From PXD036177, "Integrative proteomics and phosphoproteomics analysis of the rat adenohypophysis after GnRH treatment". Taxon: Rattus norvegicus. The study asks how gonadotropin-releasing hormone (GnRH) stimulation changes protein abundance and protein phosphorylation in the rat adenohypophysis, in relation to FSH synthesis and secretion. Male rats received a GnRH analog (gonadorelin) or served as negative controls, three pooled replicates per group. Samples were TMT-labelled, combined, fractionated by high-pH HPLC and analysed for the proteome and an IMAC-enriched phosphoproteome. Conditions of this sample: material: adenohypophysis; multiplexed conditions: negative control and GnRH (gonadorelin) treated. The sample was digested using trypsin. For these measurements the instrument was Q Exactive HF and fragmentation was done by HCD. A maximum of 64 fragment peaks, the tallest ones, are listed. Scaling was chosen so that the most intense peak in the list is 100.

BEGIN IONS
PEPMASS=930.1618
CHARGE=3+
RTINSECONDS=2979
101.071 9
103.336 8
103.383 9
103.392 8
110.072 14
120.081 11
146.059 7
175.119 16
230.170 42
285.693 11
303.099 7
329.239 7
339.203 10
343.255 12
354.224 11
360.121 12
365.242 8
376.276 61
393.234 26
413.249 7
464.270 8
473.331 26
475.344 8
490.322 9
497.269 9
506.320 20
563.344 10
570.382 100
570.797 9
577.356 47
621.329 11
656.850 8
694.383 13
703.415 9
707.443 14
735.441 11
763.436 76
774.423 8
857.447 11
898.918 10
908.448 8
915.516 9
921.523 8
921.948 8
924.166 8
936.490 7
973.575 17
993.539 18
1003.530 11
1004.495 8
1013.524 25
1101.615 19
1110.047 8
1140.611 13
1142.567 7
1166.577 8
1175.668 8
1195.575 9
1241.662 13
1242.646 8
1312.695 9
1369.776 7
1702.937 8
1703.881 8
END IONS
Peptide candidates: {"[TMT6plex]-YIAWPLQGW[Trp->Kynurenin]QATFGGGDHPPK[TMT6plex]": "85%"}
Modified residues: a TMT 6/10/11-plex tag on the N-terminus, oxidation to kynurenine on W9 and a TMT 6/10/11-plex tag on K21 | Precursor mass error: +3.5 ppm | Organism: Schistosoma japonicum | Precursor neutral mass: 2787.464 Da | Order taken from the database: P5-L6, G8-Q10, G14-D17
Annotation: y3 = 570.382; b4 = 763.436; y1 = 376.276; b3 = 577.356; intact tag = 230.170; y2 = 473.331; b1 = 393.234; y17 2+ = 1013.524; b2 = 506.320; b7 = 1101.615; y8 = 993.539; b6 = 973.575; y4 = 707.443; H immonium = 110.072; y10 = 1241.662; y9 = 1140.611; F immonium = 120.081; y10 2+ = 621.329; a4 = 735.441; y3 2+ = 285.693; y4 2+ = 354.224; int(PLQ) = 339.203; y8 2+ = 497.269; y9 2+ = 570.797; y11 = 1312.695; Q immonium = 101.071; b18 2+ = 1110.047; a1 = 365.242; parent-H2O 3+ = 924.166; y11 2+ = 656.850; y15 2+ = 908.448